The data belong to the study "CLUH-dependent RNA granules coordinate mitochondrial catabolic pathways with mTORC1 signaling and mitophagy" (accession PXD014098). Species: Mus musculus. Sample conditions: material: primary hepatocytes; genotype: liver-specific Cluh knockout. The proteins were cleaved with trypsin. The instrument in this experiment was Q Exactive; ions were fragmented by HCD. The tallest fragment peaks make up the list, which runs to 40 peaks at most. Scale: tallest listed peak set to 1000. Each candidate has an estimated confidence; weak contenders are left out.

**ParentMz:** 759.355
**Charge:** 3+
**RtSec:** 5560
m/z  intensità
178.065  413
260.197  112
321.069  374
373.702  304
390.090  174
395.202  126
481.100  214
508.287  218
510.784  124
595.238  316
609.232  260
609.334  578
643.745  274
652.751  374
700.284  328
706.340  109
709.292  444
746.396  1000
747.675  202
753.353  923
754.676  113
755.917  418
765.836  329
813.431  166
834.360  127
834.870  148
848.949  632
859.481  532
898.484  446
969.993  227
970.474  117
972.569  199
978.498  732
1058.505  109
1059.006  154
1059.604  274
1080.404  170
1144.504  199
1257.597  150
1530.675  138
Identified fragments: y3 +YGR = 395.202, y4 +L = 508.287, y5 +T = 609.334, y6 +H = 746.396, y6++ = 373.702, y7 +L = 859.481, y8 +L = 972.569, y9 +S = 1059.604, y13++ = 755.917, y14++ +D = 813.431, y15++ +A = 848.949, y16++ +V = 898.484, y17++ +C[Carbamidomethyl] = 978.498, y18++ +C[Carbamidomethyl] = 1058.505, b2 +C[Carbamidomethyl]C[Carbamidomethyl] = 321.069, b3 +C[Carbamidomethyl] = 481.100, b9 = 1080.404, b10++ +H = 609.232, b11++ +S = 652.751, b12++ +L = 709.292, b13 +L = 1530.675, b13++ = 765.836, b14++ +H = 834.360, y17-NH3++ = 969.993, b11-H2O++ = 643.745, b12-H2O++ = 700.284, precursor-H2O+++ = 753.353, b14++ isotope = 834.870, y18++ isotope = 1059.006
Top candidate: C[Carbamidomethyl]C[Carbamidomethyl]C[Carbamidomethyl]VADRTGHSLLHTLYGR
Assignment confidence: 0.99
Mods: carbamidomethylation on C1, carbamidomethylation on C2 and carbamidomethylation on C3; Chemical formula: C93H150N32O29S3; Calculated mass: 2275.0409 Da; Share of listed intensity explained: 83%; Neutral mass: 2275.043 Da